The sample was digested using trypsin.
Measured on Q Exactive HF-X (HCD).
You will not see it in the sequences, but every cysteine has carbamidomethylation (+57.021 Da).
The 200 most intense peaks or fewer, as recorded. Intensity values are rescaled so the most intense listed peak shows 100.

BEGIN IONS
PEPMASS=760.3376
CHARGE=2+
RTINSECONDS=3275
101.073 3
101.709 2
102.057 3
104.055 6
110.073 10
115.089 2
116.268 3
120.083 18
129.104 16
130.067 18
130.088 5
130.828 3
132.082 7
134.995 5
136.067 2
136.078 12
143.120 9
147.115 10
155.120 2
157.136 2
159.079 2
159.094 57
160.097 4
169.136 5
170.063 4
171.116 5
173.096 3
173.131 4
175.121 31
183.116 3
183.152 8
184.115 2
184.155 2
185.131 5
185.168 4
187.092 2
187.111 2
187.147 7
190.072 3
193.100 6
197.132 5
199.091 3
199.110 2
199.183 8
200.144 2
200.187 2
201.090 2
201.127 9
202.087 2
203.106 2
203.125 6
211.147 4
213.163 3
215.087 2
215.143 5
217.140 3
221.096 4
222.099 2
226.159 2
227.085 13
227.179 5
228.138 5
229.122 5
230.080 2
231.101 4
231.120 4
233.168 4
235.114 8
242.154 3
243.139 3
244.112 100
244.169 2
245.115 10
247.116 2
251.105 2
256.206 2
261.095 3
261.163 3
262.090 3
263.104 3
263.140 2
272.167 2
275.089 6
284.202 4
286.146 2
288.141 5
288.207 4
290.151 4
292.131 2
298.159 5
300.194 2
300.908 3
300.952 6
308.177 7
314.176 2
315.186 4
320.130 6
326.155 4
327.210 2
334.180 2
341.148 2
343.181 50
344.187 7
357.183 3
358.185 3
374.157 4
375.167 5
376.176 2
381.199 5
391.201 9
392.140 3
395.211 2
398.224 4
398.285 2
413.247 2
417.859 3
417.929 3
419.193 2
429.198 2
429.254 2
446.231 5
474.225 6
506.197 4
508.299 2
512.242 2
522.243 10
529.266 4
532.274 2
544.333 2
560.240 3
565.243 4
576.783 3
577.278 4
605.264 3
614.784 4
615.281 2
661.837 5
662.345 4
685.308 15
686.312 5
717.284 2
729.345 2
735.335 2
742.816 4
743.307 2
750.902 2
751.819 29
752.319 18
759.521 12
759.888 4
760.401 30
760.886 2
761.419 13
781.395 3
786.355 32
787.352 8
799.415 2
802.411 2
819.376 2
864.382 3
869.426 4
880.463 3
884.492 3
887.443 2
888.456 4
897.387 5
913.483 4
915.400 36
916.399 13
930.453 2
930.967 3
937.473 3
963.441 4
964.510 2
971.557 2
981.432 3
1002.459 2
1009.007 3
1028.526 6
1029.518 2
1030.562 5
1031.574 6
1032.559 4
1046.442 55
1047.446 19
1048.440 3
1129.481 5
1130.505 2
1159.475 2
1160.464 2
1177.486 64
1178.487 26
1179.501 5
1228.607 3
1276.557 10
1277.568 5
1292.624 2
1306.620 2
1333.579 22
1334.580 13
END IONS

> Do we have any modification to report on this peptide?
No modification to report.

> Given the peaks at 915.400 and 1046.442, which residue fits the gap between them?
The separation is 131.042, consistent with methionine (M) at residue mass 131.040.

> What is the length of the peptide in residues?
Its length is 12 residues.

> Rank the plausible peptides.
  WGVMMETYMTDR (99%)

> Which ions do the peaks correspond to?
102.057	immonium E
104.055	immonium M
136.078	immonium Y
159.094	immonium W
160.097	immonium W iso1
175.121	y1
203.106	internal ET-28
203.125	internal VM-28
231.101	internal ET
231.120	internal VM
244.112	b2
245.115	b2 iso1
261.095	internal ME
288.141	internal GVM
290.151	y2
315.186	a3
343.181	b3
344.187	b3 iso1
391.201	y3
446.231	a4
474.225	b4
522.243	y4
605.264	b5
685.308	y5
686.312	y5 iso1
751.819	precursor-17^2+
752.319	precursor-17^2+ iso1
786.355	y6
787.352	y6 iso1
897.387	y7-18
915.400	y7
916.399	y7 iso1
1046.442	y8
1047.446	y8 iso1
1159.475	y9-18
1160.464	y9-17
1177.486	y9
1178.487	y9 iso1
1276.557	y10
1277.568	y10 iso1
1333.579	y11
1334.580	y11 iso1
Apparently also in the isolation window: GYASLDYEIIGYR (2+), giving b2 221.096, b3 292.131, y3 395.211, y4 508.299, y8 1028.526